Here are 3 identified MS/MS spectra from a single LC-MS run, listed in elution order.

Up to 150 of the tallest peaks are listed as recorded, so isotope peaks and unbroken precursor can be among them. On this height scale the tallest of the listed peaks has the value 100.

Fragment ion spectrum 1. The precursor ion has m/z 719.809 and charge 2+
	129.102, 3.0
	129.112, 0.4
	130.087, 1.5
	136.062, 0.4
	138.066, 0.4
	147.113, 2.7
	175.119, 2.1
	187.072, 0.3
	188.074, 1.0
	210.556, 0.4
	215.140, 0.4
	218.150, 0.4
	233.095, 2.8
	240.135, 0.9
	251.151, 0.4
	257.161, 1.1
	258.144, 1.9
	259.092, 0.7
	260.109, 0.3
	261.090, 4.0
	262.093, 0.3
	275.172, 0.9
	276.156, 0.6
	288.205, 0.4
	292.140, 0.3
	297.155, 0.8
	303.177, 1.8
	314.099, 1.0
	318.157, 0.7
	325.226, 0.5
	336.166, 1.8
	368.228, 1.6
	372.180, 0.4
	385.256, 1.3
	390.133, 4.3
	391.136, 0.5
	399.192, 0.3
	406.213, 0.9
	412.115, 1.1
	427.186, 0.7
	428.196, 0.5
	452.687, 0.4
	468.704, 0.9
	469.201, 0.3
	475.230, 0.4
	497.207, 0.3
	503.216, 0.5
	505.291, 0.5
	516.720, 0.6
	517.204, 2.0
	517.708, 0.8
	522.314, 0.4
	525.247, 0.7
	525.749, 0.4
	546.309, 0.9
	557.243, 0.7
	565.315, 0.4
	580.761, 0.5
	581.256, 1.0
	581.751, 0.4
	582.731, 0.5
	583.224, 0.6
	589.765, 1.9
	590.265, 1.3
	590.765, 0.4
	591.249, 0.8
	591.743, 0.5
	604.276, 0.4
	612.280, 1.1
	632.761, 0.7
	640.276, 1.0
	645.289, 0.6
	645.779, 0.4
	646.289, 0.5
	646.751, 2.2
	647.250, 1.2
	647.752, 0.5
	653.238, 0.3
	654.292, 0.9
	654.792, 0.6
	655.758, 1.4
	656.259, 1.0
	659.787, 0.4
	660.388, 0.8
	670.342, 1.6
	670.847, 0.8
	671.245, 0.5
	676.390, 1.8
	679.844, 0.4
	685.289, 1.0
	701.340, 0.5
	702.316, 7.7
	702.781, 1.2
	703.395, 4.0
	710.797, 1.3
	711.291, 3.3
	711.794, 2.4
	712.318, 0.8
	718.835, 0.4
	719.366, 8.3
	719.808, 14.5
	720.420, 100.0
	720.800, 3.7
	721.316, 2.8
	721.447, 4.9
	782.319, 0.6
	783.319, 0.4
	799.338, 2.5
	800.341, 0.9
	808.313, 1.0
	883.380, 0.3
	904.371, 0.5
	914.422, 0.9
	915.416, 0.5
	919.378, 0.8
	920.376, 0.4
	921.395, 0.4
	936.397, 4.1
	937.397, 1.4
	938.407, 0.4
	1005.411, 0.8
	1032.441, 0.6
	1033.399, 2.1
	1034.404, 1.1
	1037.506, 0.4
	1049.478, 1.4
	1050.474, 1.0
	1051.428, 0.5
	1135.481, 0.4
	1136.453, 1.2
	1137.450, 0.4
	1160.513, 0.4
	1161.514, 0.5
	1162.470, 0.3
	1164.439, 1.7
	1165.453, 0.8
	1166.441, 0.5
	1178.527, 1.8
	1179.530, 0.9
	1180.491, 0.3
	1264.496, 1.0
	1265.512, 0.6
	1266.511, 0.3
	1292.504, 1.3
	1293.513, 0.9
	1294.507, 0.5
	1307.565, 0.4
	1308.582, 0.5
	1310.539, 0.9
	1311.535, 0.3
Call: MEELHNQEMQK plus a sodium ion in place of a proton (+21.982 Da), site not determined (good, 90%)
Explained peaks:
- y1, 147.113
- y2, 275.172
- y3, 406.213
- y4, 557.243
- y5, 685.289
- y6, 799.338
- y7, 936.397
- y7++, 468.704
- y8, 1049.478
- y8++, 525.247
- y9, 1178.527
- y9++, 589.765
- y10, 1307.565
- y10++, 654.292
- b2, 261.090
- b3, 390.133
- b4, 503.216
- b5, 640.276
- b8, 1033.399
- b8++, 517.204
- b9, 1164.439
- b9++, 582.731
- b10, 1292.504
- b10++, 646.751
- y1-H2O, 129.102
- y1-NH3, 130.087
- y2-H2O, 257.161
- y2-NH3, 258.144
- y6-NH3, 782.319
- y7-NH3, 919.378
- y8-NH3, 1032.441
- y9-H2O, 1160.513
- y9-NH3, 1161.514
- y9-H2O++, 580.761
- y9-NH3++, 581.256
- y10-H2O++, 645.289
- y10-NH3++, 645.779
- a2, 233.095
- a5, 612.280
- a8, 1005.411
- a9, 1136.453
- precursor-H2O++, 710.797
- precursor-NH3++, 711.291
- precursor++, 719.808
- internal-LH, 251.151
- internal-EE, 259.092
- internal-MQ, 260.109
- internal-EEL, 372.180
- b2 isotope, 262.093
- b3 isotope, 391.136
- y7++ isotope, 469.201
- b8++ isotope, 517.708
- y8++ isotope, 525.749
- y9++ isotope, 590.265
- y9++ 2nd isotope, 590.765
- b10++ isotope, 647.250
- b10++ 2nd isotope, 647.752
- y10++ isotope, 654.792
- precursor-NH3++ isotope, 711.794
- y6-NH3 isotope, 783.319
- y6 isotope, 800.341
- y7-NH3 isotope, 920.376
- y7 isotope, 937.397
- y7 2nd isotope, 938.407
- b8 isotope, 1034.404
- y8 isotope, 1050.474
- a9 isotope, 1137.450
- y9 isotope, 1179.530
- b10 isotope, 1293.513
- b10 2nd isotope, 1294.507

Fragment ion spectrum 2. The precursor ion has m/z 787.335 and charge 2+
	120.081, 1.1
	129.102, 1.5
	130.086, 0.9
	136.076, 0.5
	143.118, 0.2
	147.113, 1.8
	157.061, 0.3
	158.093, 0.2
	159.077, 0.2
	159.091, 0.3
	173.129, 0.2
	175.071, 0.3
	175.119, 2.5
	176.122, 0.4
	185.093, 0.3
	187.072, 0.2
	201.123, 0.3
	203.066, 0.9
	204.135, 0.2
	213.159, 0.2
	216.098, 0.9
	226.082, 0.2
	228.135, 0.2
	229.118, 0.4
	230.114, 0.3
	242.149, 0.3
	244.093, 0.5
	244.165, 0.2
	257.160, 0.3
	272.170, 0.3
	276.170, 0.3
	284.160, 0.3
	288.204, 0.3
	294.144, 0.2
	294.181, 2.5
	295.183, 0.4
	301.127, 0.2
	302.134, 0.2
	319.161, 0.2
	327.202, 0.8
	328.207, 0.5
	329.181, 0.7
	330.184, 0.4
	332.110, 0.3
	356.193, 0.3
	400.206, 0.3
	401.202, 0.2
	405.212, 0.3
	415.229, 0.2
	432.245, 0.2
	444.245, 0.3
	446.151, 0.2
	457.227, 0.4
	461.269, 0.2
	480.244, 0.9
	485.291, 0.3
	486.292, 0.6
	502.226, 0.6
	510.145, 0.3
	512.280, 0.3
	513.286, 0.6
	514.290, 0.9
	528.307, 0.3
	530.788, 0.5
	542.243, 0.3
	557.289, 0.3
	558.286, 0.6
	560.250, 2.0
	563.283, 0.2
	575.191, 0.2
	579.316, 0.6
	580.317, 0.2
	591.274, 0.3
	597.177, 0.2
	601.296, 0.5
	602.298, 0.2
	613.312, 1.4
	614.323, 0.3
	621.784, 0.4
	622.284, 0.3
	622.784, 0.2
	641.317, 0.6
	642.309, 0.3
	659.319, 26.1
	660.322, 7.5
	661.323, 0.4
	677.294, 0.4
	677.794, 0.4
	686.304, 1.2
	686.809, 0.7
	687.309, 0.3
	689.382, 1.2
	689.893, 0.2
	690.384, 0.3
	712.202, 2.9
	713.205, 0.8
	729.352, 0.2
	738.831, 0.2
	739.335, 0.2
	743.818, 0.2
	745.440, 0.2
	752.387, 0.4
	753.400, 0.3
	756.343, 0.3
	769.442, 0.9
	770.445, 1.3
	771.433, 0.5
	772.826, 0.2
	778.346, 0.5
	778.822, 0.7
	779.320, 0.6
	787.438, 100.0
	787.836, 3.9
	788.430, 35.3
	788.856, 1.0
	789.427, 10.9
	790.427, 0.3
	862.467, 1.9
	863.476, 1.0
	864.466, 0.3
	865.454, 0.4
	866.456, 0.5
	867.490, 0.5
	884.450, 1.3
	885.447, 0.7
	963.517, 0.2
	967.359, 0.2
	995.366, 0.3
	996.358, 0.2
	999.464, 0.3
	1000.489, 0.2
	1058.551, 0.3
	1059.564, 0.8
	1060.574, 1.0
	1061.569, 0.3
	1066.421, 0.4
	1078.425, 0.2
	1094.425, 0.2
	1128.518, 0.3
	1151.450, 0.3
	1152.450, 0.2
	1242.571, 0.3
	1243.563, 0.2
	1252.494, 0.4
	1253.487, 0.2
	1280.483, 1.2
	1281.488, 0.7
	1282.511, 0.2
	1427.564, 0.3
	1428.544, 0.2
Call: SDENEDPSVVGEFK + a sodium ion in place of a proton (+21.982 Da) (site open) (good, 90%)
Explained peaks:
- y1, 147.113
- y2, 294.181
- y4, 480.244
- y5, 579.316
- y8, 862.467
- y9, 999.464
- y10, 1128.518
- y11, 1242.571
- y11++, 621.784
- y12++, 686.304
- y13++, 743.818
- b2, 203.066
- b3, 332.110
- b4, 446.151
- b5, 575.191
- b6, 712.202
- b9, 995.366
- b10, 1094.425
- b11, 1151.450
- b12, 1280.483
- b13, 1427.564
- y1-H2O, 129.102
- y1-NH3, 130.086
- y2-H2O, 276.170
- y3-H2O, 405.212
- y12-H2O++, 677.294
- a2, 175.071
- a9, 967.359
- a12, 1252.494
- precursor-NH3++, 778.822
- internal-PSV, 284.160
- internal-ENED(+21.98), 510.145
- immonium F, 120.081
- y2 isotope, 295.183
- y5 isotope, 580.317
- y11++ isotope, 622.284
- y11++ 2nd isotope, 622.784
- y12-H2O++ isotope, 677.794
- y12++ isotope, 686.809
- y12++ 2nd isotope, 687.309
- b6 isotope, 713.205
- precursor-NH3++ isotope, 779.320
- y8 isotope, 863.476
- b11 isotope, 1152.450
- a12 isotope, 1253.487
- b12 isotope, 1281.488

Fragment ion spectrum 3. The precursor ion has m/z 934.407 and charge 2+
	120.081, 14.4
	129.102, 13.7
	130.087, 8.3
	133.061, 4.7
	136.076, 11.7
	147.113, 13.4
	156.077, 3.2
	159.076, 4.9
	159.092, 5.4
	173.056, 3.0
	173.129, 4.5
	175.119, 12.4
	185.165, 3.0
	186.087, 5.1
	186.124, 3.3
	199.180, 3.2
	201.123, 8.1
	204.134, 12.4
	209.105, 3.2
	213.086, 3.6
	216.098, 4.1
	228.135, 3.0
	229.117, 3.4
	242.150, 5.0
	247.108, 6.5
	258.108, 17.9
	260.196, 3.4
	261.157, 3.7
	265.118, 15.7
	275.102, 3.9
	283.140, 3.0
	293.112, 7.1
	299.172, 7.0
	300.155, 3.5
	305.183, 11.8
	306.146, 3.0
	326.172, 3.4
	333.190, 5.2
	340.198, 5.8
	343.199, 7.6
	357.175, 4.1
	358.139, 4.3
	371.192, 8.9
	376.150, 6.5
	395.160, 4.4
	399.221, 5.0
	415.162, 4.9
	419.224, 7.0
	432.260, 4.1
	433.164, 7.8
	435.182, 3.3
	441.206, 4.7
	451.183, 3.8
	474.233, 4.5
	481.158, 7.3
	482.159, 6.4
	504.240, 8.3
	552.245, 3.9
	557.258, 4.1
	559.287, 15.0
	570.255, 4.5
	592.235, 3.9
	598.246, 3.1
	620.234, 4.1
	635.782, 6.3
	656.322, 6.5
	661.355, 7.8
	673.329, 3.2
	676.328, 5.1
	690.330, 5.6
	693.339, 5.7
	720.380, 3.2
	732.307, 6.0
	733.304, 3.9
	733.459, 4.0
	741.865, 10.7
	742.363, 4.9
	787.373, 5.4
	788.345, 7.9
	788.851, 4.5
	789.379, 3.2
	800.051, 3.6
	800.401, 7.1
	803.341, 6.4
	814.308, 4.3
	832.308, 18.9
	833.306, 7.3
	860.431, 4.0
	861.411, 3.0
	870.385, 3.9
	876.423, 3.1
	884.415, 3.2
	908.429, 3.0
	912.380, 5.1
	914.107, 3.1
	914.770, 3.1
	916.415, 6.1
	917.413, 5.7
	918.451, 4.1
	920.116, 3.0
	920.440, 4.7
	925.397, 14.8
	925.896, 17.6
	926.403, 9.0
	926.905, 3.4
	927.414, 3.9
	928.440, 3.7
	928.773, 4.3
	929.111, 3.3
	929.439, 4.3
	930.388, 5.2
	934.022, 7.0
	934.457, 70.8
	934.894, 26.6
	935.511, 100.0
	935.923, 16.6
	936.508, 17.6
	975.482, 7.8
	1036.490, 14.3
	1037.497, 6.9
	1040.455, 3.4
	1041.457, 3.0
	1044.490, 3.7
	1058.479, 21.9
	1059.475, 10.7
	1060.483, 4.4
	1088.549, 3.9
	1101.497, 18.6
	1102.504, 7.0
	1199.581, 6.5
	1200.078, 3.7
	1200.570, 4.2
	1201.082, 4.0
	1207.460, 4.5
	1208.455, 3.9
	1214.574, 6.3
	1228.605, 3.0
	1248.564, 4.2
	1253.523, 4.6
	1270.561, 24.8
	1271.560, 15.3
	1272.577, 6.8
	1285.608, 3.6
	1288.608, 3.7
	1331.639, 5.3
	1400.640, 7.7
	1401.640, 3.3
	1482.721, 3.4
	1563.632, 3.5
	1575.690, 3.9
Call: EYTGFPDPYDELNTGK with a sodium ion in place of a proton (+21.982 Da); the site is not settled (good, 90%)
Explained peaks:
- y1, 147.113
- y2, 204.134
- y3, 305.183
- y4, 419.224
- y6, 661.355
- y9, 1036.490
- y11, 1270.561
- y11++, 635.782
- y14, 1575.690
- y14++, 788.345
- b2, 293.112
- b4, 451.183
- b5, 598.246
- b7, 832.308
- b10, 1207.460
- b13, 1563.632
- y1-H2O, 129.102
- y1-NH3, 130.087
- y2-H2O, 186.124
- y11-NH3, 1253.523
- b2-H2O, 275.102
- b3-H2O, 376.150
- b4-H2O, 433.164
- b7-H2O, 814.308
- a2, 265.118
- a5, 570.255
- precursor-H2O++, 925.397
- internal-TGF, 306.146
- internal-ELN, 357.175
- immonium F, 120.081
- immonium Y, 136.076
- y14++ isotope, 788.851
- b7 isotope, 833.306
- precursor-H2O++ isotope, 925.896
- precursor-H2O++ 2nd isotope, 926.403
- precursor-H2O++ 3rd isotope, 926.905
- y9 isotope, 1037.497
- b10 isotope, 1208.455
- y11 isotope, 1271.560

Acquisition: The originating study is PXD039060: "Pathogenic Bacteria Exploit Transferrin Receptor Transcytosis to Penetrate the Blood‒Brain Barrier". Sample source (organism): Homo sapiens. The sample: strain: HBMEC (human brain microvascular endothelial cells). Peptides were generated by digestion with trypsin. Instrument and fragmentation method: Q Exactive HF, HCD.